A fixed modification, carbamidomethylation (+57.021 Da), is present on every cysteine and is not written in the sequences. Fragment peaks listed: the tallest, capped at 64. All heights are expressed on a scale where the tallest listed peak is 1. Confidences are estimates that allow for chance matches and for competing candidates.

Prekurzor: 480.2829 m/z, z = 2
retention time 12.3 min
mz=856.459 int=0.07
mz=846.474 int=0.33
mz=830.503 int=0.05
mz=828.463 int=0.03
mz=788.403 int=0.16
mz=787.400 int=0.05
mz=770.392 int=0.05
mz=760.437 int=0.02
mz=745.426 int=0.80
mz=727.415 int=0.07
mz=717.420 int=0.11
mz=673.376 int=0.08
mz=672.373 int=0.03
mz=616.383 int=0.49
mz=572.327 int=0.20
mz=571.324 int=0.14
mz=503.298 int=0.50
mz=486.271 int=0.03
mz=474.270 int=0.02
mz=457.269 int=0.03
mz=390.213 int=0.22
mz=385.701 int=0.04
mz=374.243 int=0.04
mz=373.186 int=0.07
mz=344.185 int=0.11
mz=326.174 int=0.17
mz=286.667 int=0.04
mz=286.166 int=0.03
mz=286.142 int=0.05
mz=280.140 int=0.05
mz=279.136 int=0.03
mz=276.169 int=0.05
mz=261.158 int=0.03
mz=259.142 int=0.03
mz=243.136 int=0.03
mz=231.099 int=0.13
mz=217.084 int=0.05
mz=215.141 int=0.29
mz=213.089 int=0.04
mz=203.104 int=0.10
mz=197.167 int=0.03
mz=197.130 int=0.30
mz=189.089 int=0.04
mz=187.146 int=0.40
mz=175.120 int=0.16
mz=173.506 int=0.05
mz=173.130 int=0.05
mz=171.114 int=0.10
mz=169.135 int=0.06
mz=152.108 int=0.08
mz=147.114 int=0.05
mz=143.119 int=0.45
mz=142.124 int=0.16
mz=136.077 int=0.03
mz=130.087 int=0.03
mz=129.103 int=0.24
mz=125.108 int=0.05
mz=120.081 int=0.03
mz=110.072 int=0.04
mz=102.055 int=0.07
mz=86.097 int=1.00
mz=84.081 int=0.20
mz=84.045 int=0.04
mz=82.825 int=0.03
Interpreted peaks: 84.045 (immonium E-H2O), 86.097 (immonium L/I), 102.055 (immonium E), 175.120 (y1), 187.146 (a2), 197.130 (b2-H2O), 203.104 (int(TE-CO)), 213.089 (int(TE-H2O)), 215.141 (b2), 231.099 (int(TE)), 243.136 (int(EI)), 259.142 (y2-NH3), 276.169 (y2), 326.174 (b3-H2O), 344.185 (b3), 373.186 (y3-NH3), 390.213 (y3), 457.269 (b4), 486.271 (y4-NH3), 503.298 (y4), 616.383 (y5), 727.415 (y6-H2O), 745.426 (y6), 828.463 (y7-H2O), 846.474 (y7)
Match: LTEIINTR
Estimated probability: 99%
Monoisotopic mass: 958.5447 Da | Share of listed intensity explained: 64% | Bonds covered: 7 of 7 | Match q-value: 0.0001 | Protein: Glycerol-3-phosphate dehydrogenase [NAD(+)] 1 (GPD1, Q00055) | Position in protein: 82-89 | Species: Saccharomyces cerevisiae | Measured neutral mass: 958.551 Da | Order taken from the database: none

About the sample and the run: The sample comes from Saccharomyces cerevisiae. Sample conditions: method: nano C18 LC, Orbitrap Fusion DDA, label-free. Proteolysis: trypsin. Fragmentation technique: HCD.